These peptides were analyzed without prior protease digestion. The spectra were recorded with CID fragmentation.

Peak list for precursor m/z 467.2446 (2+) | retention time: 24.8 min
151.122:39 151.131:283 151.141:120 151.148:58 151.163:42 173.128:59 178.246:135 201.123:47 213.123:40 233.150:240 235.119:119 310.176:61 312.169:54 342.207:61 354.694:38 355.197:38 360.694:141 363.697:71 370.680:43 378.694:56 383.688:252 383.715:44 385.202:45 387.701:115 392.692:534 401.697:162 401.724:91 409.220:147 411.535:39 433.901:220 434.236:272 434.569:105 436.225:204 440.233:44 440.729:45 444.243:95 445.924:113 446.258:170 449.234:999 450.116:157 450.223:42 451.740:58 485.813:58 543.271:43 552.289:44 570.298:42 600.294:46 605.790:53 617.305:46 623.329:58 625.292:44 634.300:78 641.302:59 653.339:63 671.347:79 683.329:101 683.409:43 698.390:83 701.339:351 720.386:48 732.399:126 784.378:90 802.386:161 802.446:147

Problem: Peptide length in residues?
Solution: The peptide is 9 residues long.

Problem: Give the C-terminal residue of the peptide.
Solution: That is leucine or isoleucine (L/I).

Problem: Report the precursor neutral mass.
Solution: 932.475 Da = 2 × (m/z − 1.00728).

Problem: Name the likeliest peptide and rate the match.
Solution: MPRGTGTTL - very strong

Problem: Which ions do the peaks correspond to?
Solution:
  233.150 y2
  802.446 y8
  401.724 y8^2+
  385.202 b3
  543.271 b5
  600.294 b6
  701.339 b7
  802.386 b8
  401.697 b8^2+
  683.329 b7-H2O
  784.378 b8-H2O
  392.692 b8-H2O^2+
  570.298 PRGTGT internal

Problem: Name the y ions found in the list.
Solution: y2 and y8.